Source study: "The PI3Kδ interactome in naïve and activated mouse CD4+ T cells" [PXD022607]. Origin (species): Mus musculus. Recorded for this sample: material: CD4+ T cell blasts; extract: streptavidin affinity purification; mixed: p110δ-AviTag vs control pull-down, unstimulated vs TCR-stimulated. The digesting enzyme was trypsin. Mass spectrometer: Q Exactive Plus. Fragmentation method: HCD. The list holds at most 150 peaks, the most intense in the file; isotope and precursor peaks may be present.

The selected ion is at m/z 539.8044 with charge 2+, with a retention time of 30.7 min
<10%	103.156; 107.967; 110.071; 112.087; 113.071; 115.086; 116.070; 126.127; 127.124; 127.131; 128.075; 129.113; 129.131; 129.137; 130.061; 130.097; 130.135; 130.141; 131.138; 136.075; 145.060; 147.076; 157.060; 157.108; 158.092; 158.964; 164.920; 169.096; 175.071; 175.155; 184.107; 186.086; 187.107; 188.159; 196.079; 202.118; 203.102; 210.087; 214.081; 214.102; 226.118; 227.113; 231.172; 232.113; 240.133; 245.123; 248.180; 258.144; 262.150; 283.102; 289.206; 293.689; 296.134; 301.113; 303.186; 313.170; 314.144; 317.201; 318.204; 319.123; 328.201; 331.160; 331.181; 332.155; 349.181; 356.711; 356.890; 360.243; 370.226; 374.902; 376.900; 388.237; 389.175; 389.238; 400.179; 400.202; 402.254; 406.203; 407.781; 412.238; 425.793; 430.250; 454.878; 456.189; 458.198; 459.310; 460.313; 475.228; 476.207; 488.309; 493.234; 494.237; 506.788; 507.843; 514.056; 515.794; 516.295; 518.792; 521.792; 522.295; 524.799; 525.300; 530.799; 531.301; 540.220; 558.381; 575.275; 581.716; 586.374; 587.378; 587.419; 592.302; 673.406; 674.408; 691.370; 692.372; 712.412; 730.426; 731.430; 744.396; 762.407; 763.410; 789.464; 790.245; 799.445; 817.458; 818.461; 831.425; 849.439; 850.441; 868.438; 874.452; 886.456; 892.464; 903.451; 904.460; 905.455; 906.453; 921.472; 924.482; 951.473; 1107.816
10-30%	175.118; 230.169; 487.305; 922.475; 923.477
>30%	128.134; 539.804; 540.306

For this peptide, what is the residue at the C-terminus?
R (arginine).

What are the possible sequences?
(+229.16)-SAVVSGSSR
Certainty: 99%

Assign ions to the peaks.
reporter ion	128.134
p^2	539.804
p^2+i	540.306
b3	487.305
cleaved tag	230.169
y1	175.118
b2	388.237
b4	586.374
p-H2O^2	530.799
y1-NH3	158.092
reporter ion	129.137
b1	317.201
y2-NH3	245.123
y6	592.302
y8	762.407
b5	673.406
b6	730.426
p-H2O^2+i	531.301
y7	691.370
imm R-NH3	112.087
a1	289.206
reporter ion	130.141
a3	459.310
y5	493.234
b3+i	488.309
reporter ion	129.131
y5-NH3	476.207
a2	360.243
b7	817.458
reporter ion	126.127
reporter ion	131.138
y3-NH3	332.155
b4+i	587.378
y4-NH3	389.175
y2	262.150
reporter ion	130.135
y8+i	763.410
reporter ion	127.124
y4	406.203
a7	789.464
internal SS-H2O	157.060
reporter ion	127.131
b6-H2O	712.412
b2-H2O	370.226
b7-H2O	799.445
b6+i	731.430
b2+i	389.238
y5+i	494.237
internal VS	187.107
b7+i	818.461
y3	349.181
internal SG	145.060
cleaved tag+i	231.172
y6-NH3	575.275
internal SS	175.071
y8-H2O	744.396
b5+i	674.408
y5-H2O	475.228
internal SS-CO	147.076
a3+i	460.313
internal SGSS	319.123
y7+i	692.372
internal VS-H2O	169.096
b1+i	318.204
imm R	129.113
a4	558.381
y1-H2O	157.108
internal VSGS	331.160

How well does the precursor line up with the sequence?
The calculated m/z is 539.8063, so the error is -3.6 ppm.